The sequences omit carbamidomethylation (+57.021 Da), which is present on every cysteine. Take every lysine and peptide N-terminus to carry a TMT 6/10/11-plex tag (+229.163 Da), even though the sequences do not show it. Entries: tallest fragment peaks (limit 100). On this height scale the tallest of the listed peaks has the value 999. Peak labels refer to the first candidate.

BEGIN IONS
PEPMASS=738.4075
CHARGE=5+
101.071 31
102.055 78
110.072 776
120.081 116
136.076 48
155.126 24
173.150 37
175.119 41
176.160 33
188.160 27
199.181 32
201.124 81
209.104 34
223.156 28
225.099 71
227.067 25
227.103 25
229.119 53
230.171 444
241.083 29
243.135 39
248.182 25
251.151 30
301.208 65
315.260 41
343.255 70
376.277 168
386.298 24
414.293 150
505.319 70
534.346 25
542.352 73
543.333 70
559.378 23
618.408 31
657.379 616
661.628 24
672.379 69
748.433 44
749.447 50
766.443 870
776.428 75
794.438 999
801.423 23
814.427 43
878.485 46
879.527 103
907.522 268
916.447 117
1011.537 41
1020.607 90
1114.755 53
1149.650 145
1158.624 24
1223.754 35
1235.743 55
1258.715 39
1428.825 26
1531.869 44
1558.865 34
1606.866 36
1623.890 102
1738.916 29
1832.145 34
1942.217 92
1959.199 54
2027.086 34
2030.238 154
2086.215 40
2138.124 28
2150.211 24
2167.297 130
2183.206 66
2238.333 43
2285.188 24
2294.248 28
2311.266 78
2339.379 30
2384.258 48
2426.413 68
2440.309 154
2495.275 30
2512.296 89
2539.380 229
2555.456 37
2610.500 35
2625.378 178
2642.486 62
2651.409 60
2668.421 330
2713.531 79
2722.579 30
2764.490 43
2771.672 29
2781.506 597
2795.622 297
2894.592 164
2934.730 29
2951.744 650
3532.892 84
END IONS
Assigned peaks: 376.277 y1 +K; 505.319 y2 +E; 618.408 y3 +L; 749.447 y4 +M; 878.485 y5 +E; 1235.743 y6 +K; 1623.890 y9 +QME; 1738.916 y10 +D; 2183.206 y12 +SK; 2311.266 y13 +Q; 2440.309 y14 +E; 2539.380 y15 +V; 2668.421 y16 +E; 2781.506 y17 +L; 2894.592 y18 +L; 301.208 b1 +A; 414.293 b2 +I; 542.352 b3 +Q; 657.379 b4 +D; 794.438 b5 +H; 907.522 b6 +L; 1020.607 b7 +L; 1149.650 b8 +E; 1606.866 y9-NH3; 2294.248 y13-NH3; 2651.409 y16-NH3; 2764.490 y17-NH3; 776.428 b5-H2O; 386.298 a2; 766.443 a5; 879.527 a6; 201.124 internal EV-CO; 223.156 internal HL-CO; 229.119 internal EV; 243.135 internal LE; 251.151 internal HL; 101.071 immonium Q; 102.055 immonium E; 110.072 immonium H; 230.171 intact tag
Top candidate: AIQDHLLEVEQSKDQMEKEMLEK
Confidence: secure
PTMs: only the fixed ones | Elemental formula: C149[13C]16H275N35[15N]4O50S2 | Intensity explained: 66% | Bond coverage: 19 of 22 | Source protein: Nucleoprotein TPR (TPR, P12270) | Residues: 323-345 | Protein's organism: Homo sapiens | Observed mass: 3687.001 Da | Order not fixed by the main ion series: S12-K13, Q15-E17

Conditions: In terms of species, the sample is from Homo sapiens. The sample: strain: iPSC line with NKX2-1 GFP and SFTPC tdTomato reporters; material: iPSC-derived alveolar epithelial type 2 cells; genotype: doxycycline-inducible KRAS G12D in AAVS1; extract: whole proteome; tmt mix: doxycycline vs vehicle. The enzyme used for digestion was trypsin. Mass spectrometer: Q Exactive HF-X. Multiply charged fragments may be listed at their singly charged m/z, since the data were charge-deconvoluted.